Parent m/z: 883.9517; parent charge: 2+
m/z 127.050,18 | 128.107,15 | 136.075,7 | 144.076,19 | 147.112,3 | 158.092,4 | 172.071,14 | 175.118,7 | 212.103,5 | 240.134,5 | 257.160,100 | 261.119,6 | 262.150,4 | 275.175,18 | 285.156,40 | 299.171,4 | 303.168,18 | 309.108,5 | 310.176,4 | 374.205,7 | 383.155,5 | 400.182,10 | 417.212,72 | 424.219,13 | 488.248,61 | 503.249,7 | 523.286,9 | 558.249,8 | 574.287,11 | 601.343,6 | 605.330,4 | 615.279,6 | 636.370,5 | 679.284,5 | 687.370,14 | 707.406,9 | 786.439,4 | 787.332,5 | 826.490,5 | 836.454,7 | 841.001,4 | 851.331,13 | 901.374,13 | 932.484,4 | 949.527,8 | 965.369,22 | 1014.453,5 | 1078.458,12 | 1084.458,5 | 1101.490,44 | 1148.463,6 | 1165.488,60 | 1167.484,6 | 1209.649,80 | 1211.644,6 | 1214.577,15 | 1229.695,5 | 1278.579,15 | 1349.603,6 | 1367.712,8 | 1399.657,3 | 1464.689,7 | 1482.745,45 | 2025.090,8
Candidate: (+57.02)-NIDGTPYIEALVNYK
ID confidence: 80%
Measured neutral mass: 1765.889 Da
Assigned peaks: a2 at 257.160; y10 at 1209.649; y13 at 1482.745; b2 at 285.156; a1 at 144.076; b1 at 172.071; int PYIEAL at 687.370; y3 at 424.219; int PYIEA at 574.287; b3 at 400.182; y6 at 707.406; y4 at 523.286; y8 at 949.527; y12 at 1367.712; b5 at 558.249; int PYIE at 503.249; y7 at 836.454; immonium Y at 136.075; int PYI at 374.205; b3-NH3 at 383.155; y5 at 636.370; y2 at 310.176; y10^2+ at 605.330; y1 at 147.112

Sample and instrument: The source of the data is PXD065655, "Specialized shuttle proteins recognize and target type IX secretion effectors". The material is from Flavobacterium johnsoniae. The study asks which PorP/SprF-like shuttle proteins recognize Type B C-terminal domains (CTDs) of type IX secretion substrates in Flavobacterium johnsoniae. Strains producing sfGFP fused to various CTDs, or periplasmic sfGFP as a control, were cross-linked and anti-GFP pull-downs were analysed by label-free quantitative proteomics, with three biological replicates each injected three times. The sample: strain: CJ1827 (streptomycin-resistant derivative of ATCC 17061); material: cell lysate; medium: Casitone Yeast Extract (CYE); extract: anti-GFP co-immunoprecipitation after DSSO cross-linking. The proteins underwent trypsin digestion. What were the spectra measured on? Q Exactive Plus. Multiply charged fragments may be listed at their singly charged m/z, since the data were charge-deconvoluted.